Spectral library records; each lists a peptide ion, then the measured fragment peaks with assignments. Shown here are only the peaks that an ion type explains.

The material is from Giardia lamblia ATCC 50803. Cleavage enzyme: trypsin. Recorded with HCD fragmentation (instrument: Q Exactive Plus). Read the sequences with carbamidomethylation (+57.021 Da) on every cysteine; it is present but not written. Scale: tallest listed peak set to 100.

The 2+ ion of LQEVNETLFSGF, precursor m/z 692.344
• 101.071 — 6 <immonium Q>
• 120.081 — 100 <immonium F>
• 145.061 — 8 <int SG>
• 166.086 — 49 <y1+>
• 187.144 — 5 <int TL-CO>
• 201.123 — 5 <int EV-CO>
• 207.112 — 6 <int FS-CO>
• 215.139 — 7 <int TL>
• 223.108 — 36 <y2+>
• 229.117 — 4 <int EV>
• 235.108 — 11 <int FS>
• 242.150 — 15 <b2+>
• 244.092 — 4 <int NE>
• 258.108 — 4 <int QE>
• 261.159 — 5 <int LF>
• 292.129 — 4 <y3-H2O+>
• 310.138 — 16 <y3+>
• 357.175 — 4 <int QEV>
• 371.193 — 10 <b3+>
• 439.198 — 4 <y4-H2O+>
• 457.207 — 6 <y4+>
• 570.288 — 4 <y5+>
• 796.376 — 6 <b7-H2O+>
• 814.390 — 4 <b7+>
• 927.463 — 5 <b8+>
Assignment confidence: 0.99